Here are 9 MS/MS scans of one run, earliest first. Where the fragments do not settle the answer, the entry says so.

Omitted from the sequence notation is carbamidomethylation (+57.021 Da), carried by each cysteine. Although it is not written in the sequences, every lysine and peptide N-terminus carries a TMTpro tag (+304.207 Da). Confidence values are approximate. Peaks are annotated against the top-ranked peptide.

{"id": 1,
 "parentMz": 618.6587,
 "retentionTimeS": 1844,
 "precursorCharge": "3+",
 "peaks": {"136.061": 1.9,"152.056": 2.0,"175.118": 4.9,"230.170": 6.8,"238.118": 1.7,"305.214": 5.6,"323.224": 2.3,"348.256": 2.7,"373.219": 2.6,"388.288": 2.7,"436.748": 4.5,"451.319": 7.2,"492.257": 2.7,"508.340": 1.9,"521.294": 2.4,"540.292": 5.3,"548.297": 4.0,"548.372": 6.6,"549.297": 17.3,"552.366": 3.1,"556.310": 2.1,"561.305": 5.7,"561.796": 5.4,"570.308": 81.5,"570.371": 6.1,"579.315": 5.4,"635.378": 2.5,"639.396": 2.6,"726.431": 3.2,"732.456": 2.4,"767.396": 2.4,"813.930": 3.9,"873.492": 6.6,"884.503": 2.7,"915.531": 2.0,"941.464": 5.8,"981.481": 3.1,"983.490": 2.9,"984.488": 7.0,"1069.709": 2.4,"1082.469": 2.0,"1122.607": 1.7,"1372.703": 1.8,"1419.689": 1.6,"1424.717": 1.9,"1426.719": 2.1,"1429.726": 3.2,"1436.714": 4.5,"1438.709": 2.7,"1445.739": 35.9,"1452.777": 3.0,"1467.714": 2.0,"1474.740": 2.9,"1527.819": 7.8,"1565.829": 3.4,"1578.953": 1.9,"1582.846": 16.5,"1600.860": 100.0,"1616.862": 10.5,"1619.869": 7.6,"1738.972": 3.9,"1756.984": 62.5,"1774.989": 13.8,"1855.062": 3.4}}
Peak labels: 451.32 is y1 +K; 552.37 is y2 +T; 639.40 is y3 +S; 726.43 is y4 +S; 884.50 is y6 +AS; 635.38 is b3 +SSR; 561.31 is y9-H3PO4(2+); 436.75 is b6-H3PO4(2+); 305.21 is intact tag
Rank 1: SSRPAS[Phospho]ASSSTK 90%
PTMs: phosphorylation on S6; Theoretical neutral mass: 1852.9541 Da; Protein match: Nuclear receptor coactivator 6 (Ncoa6, Q9JL19); Protein's organism: Mus musculus; Observed mass: 1852.954 Da; Order not fixed by the main ion series: S1-R3, P4-S6, A7-S8

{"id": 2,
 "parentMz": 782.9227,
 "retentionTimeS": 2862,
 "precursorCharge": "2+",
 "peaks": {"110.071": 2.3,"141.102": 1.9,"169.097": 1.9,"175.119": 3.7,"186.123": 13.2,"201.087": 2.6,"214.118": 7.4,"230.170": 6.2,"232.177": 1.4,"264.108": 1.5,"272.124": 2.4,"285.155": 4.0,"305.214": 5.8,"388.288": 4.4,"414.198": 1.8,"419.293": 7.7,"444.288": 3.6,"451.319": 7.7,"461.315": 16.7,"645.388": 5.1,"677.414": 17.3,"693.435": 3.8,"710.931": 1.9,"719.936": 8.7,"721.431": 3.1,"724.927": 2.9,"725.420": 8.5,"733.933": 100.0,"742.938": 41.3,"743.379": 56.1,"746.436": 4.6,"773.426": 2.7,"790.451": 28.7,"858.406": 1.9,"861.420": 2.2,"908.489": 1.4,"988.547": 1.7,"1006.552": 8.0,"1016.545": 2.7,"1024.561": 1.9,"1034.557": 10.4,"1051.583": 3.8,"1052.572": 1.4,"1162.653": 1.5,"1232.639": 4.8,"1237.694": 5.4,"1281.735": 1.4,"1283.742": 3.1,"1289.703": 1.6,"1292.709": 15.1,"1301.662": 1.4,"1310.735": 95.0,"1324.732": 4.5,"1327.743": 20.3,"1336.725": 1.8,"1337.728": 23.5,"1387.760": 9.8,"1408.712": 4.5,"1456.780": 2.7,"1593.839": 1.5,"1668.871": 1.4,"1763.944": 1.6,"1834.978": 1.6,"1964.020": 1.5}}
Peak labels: 451.32 is y1 +K; 677.41 is y3 +PE; 461.32 is b1 +R; 721.43 is b3 +PY; 746.44 is y4-H3PO4; 414.20 is y4-NH3(2+); 1006.55 is y6-H3PO4; 790.45 is b4-H3PO4; 1016.55 is b6-H3PO4; 693.44 is a3; 733.93 is prec-H3PO4(2+); 305.21 is intact tag
Rank 1: RPYS[Phospho]PEK 95%
PTMs: phosphorylation on S4; Theoretical neutral mass: 1563.8307 Da; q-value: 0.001; Protein match: Nuclear cap-binding protein subunit 3 (Ncbp3, Q8BZR9); Protein's organism: Mus musculus; Observed mass: 1563.831 Da; Order not fixed by the main ion series: P2-Y3, P5-E6

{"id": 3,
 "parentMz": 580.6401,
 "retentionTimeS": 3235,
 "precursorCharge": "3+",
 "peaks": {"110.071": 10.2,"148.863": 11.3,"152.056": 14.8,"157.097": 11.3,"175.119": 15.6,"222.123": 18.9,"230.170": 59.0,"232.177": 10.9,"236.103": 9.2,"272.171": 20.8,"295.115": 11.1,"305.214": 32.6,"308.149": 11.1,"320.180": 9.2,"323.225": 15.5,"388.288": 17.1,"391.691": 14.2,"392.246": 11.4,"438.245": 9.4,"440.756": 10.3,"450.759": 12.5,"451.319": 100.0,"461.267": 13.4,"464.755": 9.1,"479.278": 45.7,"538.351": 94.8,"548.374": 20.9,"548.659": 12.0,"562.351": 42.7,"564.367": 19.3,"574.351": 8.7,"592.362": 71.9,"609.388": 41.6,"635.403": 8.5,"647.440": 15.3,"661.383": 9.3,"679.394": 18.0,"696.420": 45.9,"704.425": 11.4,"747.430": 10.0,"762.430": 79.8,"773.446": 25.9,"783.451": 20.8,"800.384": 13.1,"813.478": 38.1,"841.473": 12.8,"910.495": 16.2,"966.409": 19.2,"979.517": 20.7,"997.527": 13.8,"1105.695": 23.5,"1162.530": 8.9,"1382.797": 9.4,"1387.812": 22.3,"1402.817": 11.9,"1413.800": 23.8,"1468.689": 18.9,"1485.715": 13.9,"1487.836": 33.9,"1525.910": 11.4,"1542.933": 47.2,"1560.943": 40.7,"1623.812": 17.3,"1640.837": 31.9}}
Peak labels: 451.32 is y1 +K; 538.35 is y2 +S; 609.39 is y3 +A; 696.42 is y4 +S; 783.45 is y5 +S; 440.76 is y6(2+) +P; 392.25 is b1 +S; 479.28 is b2 +S; 592.36 is b3 +L; 679.39 is b4 +S; 461.27 is b2-H2O; 574.35 is b3-H2O; 661.38 is b4-H2O; 762.43 is b5-H3PO4; 564.37 is a3; 305.21 is intact tag
Rank 1: SSLST[Phospho]PSSASK 98%
PTMs: phosphorylation on T5; Theoretical neutral mass: 1738.8999 Da; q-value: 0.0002; Protein match: CD2-associated protein (Cd2ap, Q9JLQ0); Protein's organism: Mus musculus; Observed mass: 1738.898 Da; Order not fixed by the main ion series: none

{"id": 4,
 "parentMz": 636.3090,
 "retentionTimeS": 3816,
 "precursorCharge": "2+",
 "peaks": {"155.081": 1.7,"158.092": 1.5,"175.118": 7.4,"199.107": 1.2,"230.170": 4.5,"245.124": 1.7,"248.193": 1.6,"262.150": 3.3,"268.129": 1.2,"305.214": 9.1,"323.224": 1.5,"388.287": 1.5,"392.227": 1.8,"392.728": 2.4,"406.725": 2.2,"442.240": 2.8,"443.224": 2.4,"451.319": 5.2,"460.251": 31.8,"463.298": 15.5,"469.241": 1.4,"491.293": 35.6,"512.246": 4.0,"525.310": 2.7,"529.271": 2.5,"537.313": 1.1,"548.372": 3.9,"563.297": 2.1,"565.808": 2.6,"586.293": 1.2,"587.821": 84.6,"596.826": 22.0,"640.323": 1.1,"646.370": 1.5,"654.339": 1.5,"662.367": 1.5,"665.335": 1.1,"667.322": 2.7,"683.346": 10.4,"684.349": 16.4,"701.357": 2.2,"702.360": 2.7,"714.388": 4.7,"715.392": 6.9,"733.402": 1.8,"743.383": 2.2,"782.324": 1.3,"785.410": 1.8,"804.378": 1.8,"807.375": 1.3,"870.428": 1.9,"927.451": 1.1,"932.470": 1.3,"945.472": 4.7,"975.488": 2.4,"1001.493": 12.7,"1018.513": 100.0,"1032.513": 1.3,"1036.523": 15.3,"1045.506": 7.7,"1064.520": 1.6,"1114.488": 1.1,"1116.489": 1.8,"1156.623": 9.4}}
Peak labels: 175.12 is y1 +R; 262.15 is y2 +S; 460.25 is y4 +PT; 491.29 is b1 +W; 158.09 is y1-NH3; 245.12 is y2-NH3; 442.24 is y4-H2O; 443.22 is y4-NH3; 529.27 is y5-H3PO4; 586.29 is y6-H3PO4; 683.35 is y7-H3PO4; 714.39 is b4-H3PO4; 463.30 is a1; 305.21 is intact tag
Rank 1: WPGS[Phospho]PTSR 99%
PTMs: phosphorylation on S4; Theoretical neutral mass: 1270.6032 Da; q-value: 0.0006; Protein match: Forkhead box protein O3 (Foxo3, Q9WVH4); Protein's organism: Mus musculus; Observed mass: 1270.603 Da; Order not fixed by the main ion series: P2-S4, P5-T6

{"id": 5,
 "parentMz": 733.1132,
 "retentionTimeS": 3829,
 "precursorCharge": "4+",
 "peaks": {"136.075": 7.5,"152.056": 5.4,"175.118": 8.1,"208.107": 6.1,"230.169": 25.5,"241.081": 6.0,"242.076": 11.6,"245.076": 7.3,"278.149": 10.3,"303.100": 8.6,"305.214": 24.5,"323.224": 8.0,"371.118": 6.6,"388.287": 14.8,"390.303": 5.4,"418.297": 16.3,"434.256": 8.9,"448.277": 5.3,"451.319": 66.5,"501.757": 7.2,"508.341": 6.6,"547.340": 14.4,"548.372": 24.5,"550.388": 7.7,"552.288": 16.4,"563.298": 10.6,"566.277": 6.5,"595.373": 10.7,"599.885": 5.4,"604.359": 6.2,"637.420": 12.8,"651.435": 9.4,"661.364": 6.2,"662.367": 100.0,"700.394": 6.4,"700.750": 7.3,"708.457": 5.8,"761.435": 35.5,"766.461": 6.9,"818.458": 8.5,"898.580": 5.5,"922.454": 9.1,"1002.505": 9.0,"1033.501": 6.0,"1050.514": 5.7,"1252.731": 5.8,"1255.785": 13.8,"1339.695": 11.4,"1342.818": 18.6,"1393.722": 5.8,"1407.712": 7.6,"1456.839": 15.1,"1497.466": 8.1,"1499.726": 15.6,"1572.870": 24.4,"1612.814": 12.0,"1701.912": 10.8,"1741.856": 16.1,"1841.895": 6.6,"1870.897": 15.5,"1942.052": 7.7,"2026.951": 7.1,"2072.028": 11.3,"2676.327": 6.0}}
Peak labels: 451.32 is y1 +K; 550.39 is y2 +V; 637.42 is y3 +S; 708.46 is y4 +A; 434.26 is b1 +E; 1339.70 is b6; 1499.73 is b7 +C; 1612.81 is b8 +L; 1741.86 is b9 +E; 1870.90 is b10 +E; 2026.95 is b12-H3PO4; 305.21 is intact tag
Rank 1: ENEKDDCLEESS[Phospho]PASVK 80%; ENEKDDCLEES[Phospho]SPASVK 15%
The doubt is over which residue is modified.
Protein match: Ligand dependent nuclear receptor corepressor (Lcor, A0A571BF12); Protein's organism: Mus musculus; Observed mass: 2928.424 Da

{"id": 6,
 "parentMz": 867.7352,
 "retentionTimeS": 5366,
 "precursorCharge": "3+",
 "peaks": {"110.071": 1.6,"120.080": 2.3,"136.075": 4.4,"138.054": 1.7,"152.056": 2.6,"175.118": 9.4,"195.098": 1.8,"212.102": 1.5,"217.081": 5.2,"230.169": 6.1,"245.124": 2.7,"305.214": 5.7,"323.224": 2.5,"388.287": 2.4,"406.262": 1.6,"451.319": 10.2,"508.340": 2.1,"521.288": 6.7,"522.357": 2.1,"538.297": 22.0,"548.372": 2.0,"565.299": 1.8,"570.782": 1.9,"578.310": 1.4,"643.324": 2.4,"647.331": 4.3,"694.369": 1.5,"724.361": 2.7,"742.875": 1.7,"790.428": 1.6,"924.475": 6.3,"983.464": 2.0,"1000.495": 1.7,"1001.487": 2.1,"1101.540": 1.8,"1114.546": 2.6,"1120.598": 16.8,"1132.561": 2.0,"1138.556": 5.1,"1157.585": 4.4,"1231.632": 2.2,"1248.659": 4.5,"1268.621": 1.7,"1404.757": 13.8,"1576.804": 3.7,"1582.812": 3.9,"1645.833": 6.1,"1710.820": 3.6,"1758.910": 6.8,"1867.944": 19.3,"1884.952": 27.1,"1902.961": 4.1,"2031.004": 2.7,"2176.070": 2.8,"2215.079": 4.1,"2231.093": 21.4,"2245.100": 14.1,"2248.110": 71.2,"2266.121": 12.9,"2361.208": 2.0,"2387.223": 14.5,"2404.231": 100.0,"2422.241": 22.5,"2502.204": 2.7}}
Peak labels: 175.12 is y1 +R; 538.30 is y4 +YIS; 724.36 is y6 +AD; 924.48 is y8 +TV; 1120.60 is y10 +PV; 1248.66 is y11 +Q; 1404.76 is y12 +R; 1576.80 is y14 +GD; 406.26 is b1 +T; 521.29 is b2 +D; 578.31 is b3 +G; 245.12 is y2-NH3; 1231.63 is y11-NH3; 694.37 is y12-NH3(2+); 1645.83 is y15-H3PO4; 1758.91 is y16-H3PO4; 647.33 is b4-H3PO4; 983.46 is b16-H3PO4(2+); 136.08 is imm. Y; 305.21 is intact tag
Rank 1: TDGS[Phospho]IS[Phospho]GDRQPVTVADYISR 99%
PTMs: phosphorylation on S4 and phosphorylation on S6; Theoretical neutral mass: 2600.1845 Da; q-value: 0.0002; Protein match: RNA-binding protein FXR2 (Fxr2, Q9WVR4); Protein's organism: Mus musculus; Observed mass: 2600.184 Da; Order not fixed by the main ion series: S4-S6, G7-D8, P11-V12, T13-V14, A15-D16, Y17-S19

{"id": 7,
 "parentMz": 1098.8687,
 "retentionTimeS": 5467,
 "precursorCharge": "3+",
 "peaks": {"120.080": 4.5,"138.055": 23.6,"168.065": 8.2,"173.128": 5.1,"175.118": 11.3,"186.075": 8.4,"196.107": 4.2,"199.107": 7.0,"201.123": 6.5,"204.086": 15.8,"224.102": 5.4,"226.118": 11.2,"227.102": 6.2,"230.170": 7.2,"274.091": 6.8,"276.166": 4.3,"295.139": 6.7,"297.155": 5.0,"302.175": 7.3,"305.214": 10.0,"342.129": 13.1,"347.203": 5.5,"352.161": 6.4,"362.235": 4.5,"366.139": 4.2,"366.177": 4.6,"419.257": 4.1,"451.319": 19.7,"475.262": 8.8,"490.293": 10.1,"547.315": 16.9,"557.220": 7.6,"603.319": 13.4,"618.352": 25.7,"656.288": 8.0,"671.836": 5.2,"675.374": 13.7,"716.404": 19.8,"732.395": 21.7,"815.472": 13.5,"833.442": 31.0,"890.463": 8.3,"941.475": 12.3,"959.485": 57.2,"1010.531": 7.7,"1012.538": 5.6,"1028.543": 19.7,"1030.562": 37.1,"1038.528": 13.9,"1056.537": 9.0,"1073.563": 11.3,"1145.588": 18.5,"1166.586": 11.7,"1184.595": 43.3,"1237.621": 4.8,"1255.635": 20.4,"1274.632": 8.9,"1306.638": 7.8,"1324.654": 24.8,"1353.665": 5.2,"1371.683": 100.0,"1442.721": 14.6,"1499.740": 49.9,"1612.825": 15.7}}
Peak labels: 175.12 is y1 +R; 276.17 is y2 +T; 347.20 is y3 +A; 475.26 is y4 +Q; 603.32 is y5 +Q; 716.40 is y6 +L; 815.47 is y7 +V; 1030.56 is y9 +SQ; 1145.59 is y10 +D; 1274.63 is y11 +E; 1371.68 is y12 +P; 1442.72 is y13 +A; 1499.74 is y14 +G; 1612.83 is y15 +I; 362.24 is b1 +G; 419.26 is b2 +G; 490.29 is b3 +A; 547.32 is b4 +G; 618.35 is b5 +A; 675.37 is b6 +G; 732.40 is b7 +G; 833.44 is b8 +T; 890.46 is b9 +G; 1353.67 is y12-H2O; 959.49 is b10-H3PO4; 1056.54 is b11-H3PO4; 1184.60 is b12-H3PO4; 1255.64 is b13-H3PO4; 173.13 is int(SL-CO); 199.11 is int(PE-CO); 201.12 is int(SL); 226.12 is int(PQ); 227.10 is int(PE); 297.16 is int(PQA); 342.13 is int(PED); 557.22 is int(PEDSQ); 656.29 is int(PEDSQV); 305.21 is intact tag
Rank 1: GGAGAGGTGS[Phospho]PQASLEIGAPEDSQVLQQATR 99%
PTMs: phosphorylation on S10; Theoretical neutral mass: 3293.5850 Da; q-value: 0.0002; Protein match: Angiomotin-like protein 2 (Amotl2, Q8K371); Protein's organism: Mus musculus; Observed mass: 3293.584 Da; Order not fixed by the main ion series: S10-E16, S23-Q24

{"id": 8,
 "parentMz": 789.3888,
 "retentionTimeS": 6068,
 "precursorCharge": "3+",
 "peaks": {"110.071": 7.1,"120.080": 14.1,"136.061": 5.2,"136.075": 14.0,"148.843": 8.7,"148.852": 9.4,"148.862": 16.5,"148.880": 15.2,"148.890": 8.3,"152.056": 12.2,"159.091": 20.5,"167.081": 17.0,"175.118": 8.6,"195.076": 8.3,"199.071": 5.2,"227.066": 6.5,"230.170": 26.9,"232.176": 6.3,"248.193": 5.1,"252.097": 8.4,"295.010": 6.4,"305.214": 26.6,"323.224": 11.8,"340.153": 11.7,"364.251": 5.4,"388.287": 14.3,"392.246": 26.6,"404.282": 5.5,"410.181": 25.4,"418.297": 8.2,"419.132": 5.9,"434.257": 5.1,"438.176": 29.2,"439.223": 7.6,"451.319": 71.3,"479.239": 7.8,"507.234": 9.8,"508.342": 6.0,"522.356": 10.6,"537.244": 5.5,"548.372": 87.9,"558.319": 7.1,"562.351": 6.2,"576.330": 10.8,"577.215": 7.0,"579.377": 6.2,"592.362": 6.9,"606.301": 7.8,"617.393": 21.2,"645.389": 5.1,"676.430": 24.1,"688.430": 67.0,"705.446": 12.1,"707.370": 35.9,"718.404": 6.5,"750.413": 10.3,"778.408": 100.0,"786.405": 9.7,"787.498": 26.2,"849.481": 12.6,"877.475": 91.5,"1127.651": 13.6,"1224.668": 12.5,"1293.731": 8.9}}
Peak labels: 451.32 is y1 +K; 548.37 is y2 +P; 786.41 is y4 +AS[Phospho]; 392.25 is b1 +S; 576.33 is b3 +PS; 707.37 is b4 +M; 778.41 is b5 +A; 877.48 is b6 +V; 617.39 is y3-H3PO4; 688.43 is y4-H3PO4; 787.50 is y5-H3PO4; 1127.65 is y8-H3PO4; 558.32 is b3-H2O; 364.25 is a1; 750.41 is a5; 849.48 is a6; 419.13 is int(PS[Phospho]PG); 159.09 is imm. W; 305.21 is intact tag
Rank 1: SPSMAVPS[Phospho]PGWVAS[Phospho]PK 99%
PTMs: phosphorylation on S8 and phosphorylation on S14; Theoretical neutral mass: 2365.1440 Da; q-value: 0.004; Protein match: B-cell CLL/lymphoma 9-like protein (Bcl9l, Q67FY2); Protein's organism: Mus musculus; Observed mass: 2365.145 Da; Order not fixed by the main ion series: P2-S3, P7-V12, A13-S14

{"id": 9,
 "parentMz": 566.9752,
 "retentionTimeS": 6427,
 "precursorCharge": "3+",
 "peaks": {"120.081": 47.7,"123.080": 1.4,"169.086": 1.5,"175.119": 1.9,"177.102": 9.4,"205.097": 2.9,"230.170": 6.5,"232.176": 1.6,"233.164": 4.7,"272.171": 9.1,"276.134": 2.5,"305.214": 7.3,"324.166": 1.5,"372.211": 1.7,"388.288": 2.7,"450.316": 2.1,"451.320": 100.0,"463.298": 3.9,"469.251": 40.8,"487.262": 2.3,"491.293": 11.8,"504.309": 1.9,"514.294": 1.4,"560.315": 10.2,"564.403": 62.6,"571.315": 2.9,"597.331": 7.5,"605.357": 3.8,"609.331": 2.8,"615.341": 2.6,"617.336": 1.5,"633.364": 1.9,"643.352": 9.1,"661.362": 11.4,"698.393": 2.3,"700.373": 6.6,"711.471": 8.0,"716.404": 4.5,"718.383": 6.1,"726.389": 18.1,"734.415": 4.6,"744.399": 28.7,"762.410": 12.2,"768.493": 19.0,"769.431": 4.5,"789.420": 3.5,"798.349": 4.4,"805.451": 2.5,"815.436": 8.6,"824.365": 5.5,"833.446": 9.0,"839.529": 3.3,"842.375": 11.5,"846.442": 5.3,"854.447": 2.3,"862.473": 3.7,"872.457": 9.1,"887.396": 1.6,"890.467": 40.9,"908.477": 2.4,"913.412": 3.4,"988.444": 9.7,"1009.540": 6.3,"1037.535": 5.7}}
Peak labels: 451.32 is y1 +K; 564.40 is y2 +L; 711.47 is y3 +F; 768.49 is y4 +G; 839.53 is y5 +A; 491.29 is b1 +W; 988.44 is b6; 560.32 is b2-H3PO4; 661.36 is b3-H3PO4; 762.41 is b4-H3PO4; 842.38 is b4-H2O; 833.45 is b5-H3PO4; 913.41 is b5-H2O; 890.47 is b6-H3PO4; 1037.54 is b7-H3PO4; 463.30 is a1; 177.10 is int(GF-CO); 205.10 is int(GF); 276.13 is int(AGF); 120.08 is imm. F; 305.21 is intact tag
Rank 1: WS[Phospho]TTAGFLK 90%; WST[Phospho]TAGFLK 5%
The doubt is over which residue is modified.
PTMs: phosphorylation on S2; Theoretical neutral mass: 1697.9039 Da; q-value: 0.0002; Protein match: Partitioning defective 3 homolog (Pard3, Q99NH2); Protein's organism: Mus musculus; Observed mass: 1697.904 Da; Order not fixed by the main ion series: S2-T4

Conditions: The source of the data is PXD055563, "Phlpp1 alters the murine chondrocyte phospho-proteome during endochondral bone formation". The analysed material came from Mus musculus. Sample conditions: material: chondrocytes; extract: phosphopeptide enriched (Fe-NTA); fraction: 11. Digestion protease: trypsin. Source instrument: Orbitrap Fusion Lumos.